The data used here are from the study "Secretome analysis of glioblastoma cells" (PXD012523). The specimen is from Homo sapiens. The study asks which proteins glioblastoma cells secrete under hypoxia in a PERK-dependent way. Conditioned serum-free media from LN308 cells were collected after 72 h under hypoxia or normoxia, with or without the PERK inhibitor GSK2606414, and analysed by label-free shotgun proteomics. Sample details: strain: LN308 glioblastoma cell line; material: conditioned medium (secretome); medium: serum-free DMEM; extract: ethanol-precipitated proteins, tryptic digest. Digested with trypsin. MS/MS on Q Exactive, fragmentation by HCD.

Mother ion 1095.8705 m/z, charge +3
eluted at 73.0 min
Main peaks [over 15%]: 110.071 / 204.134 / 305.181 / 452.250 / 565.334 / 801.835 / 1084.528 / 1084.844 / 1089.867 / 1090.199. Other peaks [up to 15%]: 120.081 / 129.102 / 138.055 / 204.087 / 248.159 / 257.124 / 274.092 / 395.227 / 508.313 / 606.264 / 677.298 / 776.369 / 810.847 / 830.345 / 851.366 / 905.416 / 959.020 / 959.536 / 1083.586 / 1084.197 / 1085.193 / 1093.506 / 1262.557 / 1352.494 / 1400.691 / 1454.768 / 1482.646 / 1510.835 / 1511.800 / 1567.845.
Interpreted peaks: nothing assigned
Best candidate: unknown
Observed mass: 3284.590 Da